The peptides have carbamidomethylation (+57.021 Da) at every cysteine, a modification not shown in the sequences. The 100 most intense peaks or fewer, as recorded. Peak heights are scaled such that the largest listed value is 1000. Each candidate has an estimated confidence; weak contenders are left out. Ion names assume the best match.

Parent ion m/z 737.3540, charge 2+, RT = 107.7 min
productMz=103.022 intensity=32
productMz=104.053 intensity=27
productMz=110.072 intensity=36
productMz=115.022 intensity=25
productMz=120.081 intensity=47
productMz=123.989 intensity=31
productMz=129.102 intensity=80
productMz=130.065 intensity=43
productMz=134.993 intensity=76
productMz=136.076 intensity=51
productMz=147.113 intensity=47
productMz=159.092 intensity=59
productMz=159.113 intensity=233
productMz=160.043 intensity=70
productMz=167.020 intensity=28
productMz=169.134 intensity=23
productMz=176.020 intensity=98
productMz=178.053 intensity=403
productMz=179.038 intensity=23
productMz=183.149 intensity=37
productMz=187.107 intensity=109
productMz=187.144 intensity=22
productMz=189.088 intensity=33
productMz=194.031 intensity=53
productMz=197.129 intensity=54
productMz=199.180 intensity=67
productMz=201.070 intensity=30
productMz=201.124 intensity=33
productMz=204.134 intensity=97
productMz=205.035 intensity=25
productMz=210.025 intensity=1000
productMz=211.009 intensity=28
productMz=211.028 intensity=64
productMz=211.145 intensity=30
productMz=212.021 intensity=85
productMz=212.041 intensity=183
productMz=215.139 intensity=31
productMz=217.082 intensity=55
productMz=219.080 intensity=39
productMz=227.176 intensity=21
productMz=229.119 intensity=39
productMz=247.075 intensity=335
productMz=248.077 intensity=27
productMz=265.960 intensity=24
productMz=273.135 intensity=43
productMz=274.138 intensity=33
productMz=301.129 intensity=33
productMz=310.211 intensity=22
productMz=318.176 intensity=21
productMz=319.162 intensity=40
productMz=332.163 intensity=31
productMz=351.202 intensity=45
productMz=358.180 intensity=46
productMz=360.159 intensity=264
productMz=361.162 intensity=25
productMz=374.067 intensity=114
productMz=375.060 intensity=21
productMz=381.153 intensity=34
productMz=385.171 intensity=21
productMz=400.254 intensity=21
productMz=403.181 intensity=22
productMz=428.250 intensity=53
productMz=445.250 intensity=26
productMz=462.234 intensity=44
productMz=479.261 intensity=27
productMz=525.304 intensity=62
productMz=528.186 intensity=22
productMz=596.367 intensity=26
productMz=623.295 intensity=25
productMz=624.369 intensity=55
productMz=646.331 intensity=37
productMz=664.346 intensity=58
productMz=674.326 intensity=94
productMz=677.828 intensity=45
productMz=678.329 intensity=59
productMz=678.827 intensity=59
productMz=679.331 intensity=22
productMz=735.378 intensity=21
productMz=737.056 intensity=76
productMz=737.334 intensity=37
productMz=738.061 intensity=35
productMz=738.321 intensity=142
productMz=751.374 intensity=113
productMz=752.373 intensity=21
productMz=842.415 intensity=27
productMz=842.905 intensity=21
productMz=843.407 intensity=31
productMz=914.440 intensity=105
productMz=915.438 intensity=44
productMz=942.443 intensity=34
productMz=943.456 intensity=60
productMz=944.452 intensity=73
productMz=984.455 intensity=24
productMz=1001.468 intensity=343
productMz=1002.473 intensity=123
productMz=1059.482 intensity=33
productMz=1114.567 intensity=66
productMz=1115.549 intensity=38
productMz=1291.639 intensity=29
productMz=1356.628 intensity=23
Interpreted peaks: y1 147.113, y2 204.134, y3 351.202, y4 479.261, y6 664.346, y7 751.374, y8 914.440, y9 1001.468, b2 247.075, b3 360.159, y1-H2O 129.102, y2-NH3 187.107, y4-NH3 462.234, a2 219.080, a3 332.163, Imm-M 104.053, Imm-F 120.081, Imm-Y 136.076, b2 M+1 248.077, b3 M+1 361.162, y7 M+1 752.373, y8 M+1 915.438, y9 M+1 1002.473
Best match: MDLISYSGQQFGK
Match probability: 99%
Also possible: none found
Calculated mass: 1472.6970 Da
Intensity explained: 30%
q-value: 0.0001
Organism: Drosophila melanogaster

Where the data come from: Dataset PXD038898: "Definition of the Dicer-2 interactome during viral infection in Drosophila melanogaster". Sample origin: Drosophila melanogaster. Conditions of this sample: material: whole adult flies; extract: anti-GFP immunoprecipitate. Enzyme: trypsin. Measured on Q Exactive.